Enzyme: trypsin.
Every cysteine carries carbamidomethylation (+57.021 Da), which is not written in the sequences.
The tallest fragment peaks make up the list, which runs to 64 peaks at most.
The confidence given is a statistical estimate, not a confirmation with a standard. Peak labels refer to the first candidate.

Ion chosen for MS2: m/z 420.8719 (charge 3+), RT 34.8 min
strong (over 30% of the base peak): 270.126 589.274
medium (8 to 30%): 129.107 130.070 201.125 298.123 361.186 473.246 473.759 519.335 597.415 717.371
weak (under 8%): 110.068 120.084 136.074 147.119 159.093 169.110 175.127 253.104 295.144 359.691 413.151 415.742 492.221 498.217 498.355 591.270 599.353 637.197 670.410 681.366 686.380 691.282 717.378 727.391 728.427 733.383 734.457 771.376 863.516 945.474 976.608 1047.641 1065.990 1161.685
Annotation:
W immonium: 159.093
y5++: 295.144
b2-H2O+: 298.123
y3+: 361.186
b3-H2O+: 413.151
y7++: 415.742
y8++: 473.246
y4+: 492.221
y5+: 589.274
y6+: 717.371
y8+: 945.474
ID: EWDLKPMADR (prob. 99%)
Elemental formula: C55H85N15O17S
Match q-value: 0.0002
Neutral mass: 1259.594 Da